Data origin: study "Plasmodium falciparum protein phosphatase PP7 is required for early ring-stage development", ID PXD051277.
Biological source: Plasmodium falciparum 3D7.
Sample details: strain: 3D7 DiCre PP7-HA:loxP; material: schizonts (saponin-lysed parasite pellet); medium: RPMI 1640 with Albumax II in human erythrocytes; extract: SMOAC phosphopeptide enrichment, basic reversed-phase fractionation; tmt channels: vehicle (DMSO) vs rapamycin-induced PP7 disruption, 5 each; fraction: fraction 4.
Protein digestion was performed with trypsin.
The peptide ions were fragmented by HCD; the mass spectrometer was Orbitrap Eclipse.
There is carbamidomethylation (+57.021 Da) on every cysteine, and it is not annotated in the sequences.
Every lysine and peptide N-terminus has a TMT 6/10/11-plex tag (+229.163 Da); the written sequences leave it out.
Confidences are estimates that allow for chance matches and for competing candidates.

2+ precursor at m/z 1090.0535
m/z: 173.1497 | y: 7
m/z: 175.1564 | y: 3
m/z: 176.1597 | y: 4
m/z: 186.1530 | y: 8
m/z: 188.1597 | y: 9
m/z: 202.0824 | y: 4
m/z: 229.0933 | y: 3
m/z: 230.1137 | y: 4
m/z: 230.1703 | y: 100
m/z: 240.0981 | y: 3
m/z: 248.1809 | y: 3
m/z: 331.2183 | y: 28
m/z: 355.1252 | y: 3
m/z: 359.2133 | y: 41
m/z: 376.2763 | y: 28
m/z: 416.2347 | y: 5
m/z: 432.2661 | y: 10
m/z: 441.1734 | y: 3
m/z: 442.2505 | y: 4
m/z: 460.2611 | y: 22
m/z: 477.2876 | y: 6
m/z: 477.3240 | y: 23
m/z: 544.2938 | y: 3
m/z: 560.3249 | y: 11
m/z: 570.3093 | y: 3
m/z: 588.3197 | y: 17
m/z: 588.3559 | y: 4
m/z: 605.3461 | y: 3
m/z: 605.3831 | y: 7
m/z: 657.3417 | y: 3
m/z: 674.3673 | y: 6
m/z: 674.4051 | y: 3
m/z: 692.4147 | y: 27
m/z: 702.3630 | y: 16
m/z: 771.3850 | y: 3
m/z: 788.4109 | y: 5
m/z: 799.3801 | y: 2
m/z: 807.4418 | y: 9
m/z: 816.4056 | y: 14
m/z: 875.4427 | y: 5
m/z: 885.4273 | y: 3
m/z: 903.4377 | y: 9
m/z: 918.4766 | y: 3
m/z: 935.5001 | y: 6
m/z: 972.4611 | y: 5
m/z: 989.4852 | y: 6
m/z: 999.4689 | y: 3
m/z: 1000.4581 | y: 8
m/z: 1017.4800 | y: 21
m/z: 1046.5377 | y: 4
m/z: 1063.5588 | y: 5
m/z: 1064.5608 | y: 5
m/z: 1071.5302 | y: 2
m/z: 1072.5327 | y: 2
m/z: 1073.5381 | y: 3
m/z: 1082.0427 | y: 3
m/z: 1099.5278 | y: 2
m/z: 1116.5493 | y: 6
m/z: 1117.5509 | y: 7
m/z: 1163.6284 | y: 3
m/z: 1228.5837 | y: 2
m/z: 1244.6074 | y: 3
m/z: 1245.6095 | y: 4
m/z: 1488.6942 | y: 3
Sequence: ETQNNSNVQQDSQTK (confidence 0.99)
Mods: only the fixed ones
Matched intensity: 85%
Measured neutral mass: 2178.092 Da
Order taken from the database: none
Peak labels: 202.0824 internal-NS, 229.0933 internal-NN, 230.1137 internal-TQ, 230.1703 tag ion, 331.2183 a1, 359.2133 b1, 376.2763 y1, 432.2661 a2, 442.2505 b2-18, 460.2611 b2, 477.3240 y2, 560.3249 a3, 570.3093 b3-18, 588.3197 b3, 588.3559 y3-17, 605.3831 y3, 674.3673 a4, 674.4051 y4-18, 692.4147 y4, 702.3630 b4, 788.4109 a5, 799.3801 b5-17, 807.4418 y5, 816.4056 b5, 875.4427 a6, 885.4273 b6-18, 903.4377 b6, 918.4766 y6-17, 935.5001 y6, 989.4852 a7, 999.4689 b7-18, 1000.4581 b7-17, 1017.4800 b7, 1046.5377 y7-17, 1063.5588 y7, 1064.5608 y7+i, 1099.5278 b8-17, 1116.5493 b8, 1117.5509 b8+i, 1244.6074 b9, 1245.6095 b9+i